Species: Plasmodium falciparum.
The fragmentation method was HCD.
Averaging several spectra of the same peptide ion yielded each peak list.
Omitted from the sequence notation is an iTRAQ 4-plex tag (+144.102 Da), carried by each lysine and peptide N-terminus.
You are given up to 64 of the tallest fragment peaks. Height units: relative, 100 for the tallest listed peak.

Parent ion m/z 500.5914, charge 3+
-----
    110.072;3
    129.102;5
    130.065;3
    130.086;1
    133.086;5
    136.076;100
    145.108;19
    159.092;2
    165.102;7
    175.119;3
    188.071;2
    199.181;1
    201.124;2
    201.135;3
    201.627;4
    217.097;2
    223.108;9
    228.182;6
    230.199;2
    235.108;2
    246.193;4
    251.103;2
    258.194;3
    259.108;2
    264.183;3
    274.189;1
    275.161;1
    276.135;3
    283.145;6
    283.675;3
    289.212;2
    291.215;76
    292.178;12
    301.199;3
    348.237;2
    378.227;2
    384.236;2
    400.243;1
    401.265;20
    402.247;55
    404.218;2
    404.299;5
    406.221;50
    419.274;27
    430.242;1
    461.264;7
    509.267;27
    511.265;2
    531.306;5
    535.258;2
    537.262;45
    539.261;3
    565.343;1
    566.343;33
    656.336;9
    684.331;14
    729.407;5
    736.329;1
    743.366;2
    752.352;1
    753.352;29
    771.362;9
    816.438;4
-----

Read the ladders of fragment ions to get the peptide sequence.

The 3+ precursor at m/z 500.5914 corresponds to a neutral mass of 1498.752 Da.

y series, C-terminal residue first, counted from water plus a proton (19.018):
y1 291.215: +272.197 = K(+144.10)
y2 419.274: +128.059 = Q
y3 566.343: +147.069 = F
y4 729.407: +163.064 = Y
y5 816.438: +87.031 = S
Gap from the last y ion to MH+: 683.32 = an unassigned stretch

b series, read from the N-terminus, starting from a proton (1.007):
b1 292.178: +291.171 = F with the terminal +144.10
b2 406.221: +114.043 = N
b3 537.262: +131.041 = M
b4 684.331: +147.069 = F
b5 771.362: +87.031 = S

FNMFSYFQK is the matched peptide, and its calculated mass is 1498.752 Da.

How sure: almost certain
Peak identities: 136.08 = imm Y | 145.11 = whole tag | 201.63 = y2-NH3^2 | 217.10 = internal FS-H2O | 223.11 = internal SY-CO | 235.11 = internal FS | 251.10 = internal SY | 264.18 = a1 | 274.19 = y1-NH3 | 275.16 = y3-NH3^2 | 276.14 = internal FQ | 283.68 = y3^2 | 291.22 = y1 | 292.18 = b1 | 378.23 = a2 | 401.27 = y2-H2O | 402.25 = y2-NH3 | 406.22 = b2 | 419.27 = y2 | 509.27 = a3 | 537.26 = b3 | 539.26 = y7-NH3^2 | 566.34 = y3 | 656.34 = a4 | 684.33 = b4 | 729.41 = y4 | 743.37 = a5 | 753.35 = b5-H2O | 771.36 = b5 | 816.44 = y5